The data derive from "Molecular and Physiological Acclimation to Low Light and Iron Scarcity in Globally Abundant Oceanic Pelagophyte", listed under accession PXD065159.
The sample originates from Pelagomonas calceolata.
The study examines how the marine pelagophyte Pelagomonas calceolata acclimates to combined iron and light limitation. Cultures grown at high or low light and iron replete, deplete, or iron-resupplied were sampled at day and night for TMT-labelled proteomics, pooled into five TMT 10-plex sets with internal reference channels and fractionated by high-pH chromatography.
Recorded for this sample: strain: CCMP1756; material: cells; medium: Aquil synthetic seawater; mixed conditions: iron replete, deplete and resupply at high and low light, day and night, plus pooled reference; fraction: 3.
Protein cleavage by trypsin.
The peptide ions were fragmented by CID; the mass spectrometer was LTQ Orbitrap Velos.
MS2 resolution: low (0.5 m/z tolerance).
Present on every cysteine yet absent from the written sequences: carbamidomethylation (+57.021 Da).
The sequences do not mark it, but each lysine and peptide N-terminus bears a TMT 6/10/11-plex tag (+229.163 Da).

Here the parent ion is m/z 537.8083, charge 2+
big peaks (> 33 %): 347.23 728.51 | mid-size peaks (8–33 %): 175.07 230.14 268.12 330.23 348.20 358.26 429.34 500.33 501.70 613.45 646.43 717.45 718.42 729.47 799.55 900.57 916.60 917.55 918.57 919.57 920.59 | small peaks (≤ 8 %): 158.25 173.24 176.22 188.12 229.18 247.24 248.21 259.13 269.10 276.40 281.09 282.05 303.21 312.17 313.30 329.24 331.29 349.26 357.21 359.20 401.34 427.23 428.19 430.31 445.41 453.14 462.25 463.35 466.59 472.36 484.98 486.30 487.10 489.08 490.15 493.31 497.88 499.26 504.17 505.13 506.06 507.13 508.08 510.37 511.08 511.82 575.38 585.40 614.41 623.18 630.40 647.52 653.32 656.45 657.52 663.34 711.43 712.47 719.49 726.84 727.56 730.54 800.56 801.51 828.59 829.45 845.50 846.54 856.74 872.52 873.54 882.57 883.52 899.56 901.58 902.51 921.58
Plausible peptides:
#1 QAAIDATR: 0.99
Modified residues: only the fixed ones | Calculated monoisotopic mass: 1073.6032 Da | Bond coverage: 7 of 7 | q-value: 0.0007
Peak annotations:
* 175.07 = y1
* 347.23 = y3
* 462.25 = y4
* 575.38 = y5
* 646.43 = y6
* 717.45 = y7
* 358.26 = b1
* 429.34 = b2
* 500.33 = b3
* 613.45 = b4
* 728.51 = b5
* 799.55 = b6
* 900.57 = b7
* 329.24 = y3-H2O
* 711.43 = b5-NH3
* 882.57 = b7-H2O
* 401.34 = a2
* 472.36 = a3
* 872.52 = a7
* 330.23 = a1 or y3-NH3
* 359.20 = b1 iso1
* 430.31 = b2 iso1
* 614.41 = b4 iso1
* 647.52 = y6 iso1
* 718.42 = y7 iso1
* 729.47 = b5 iso1
* 800.56 = b6 iso1
* 901.58 = b7 iso1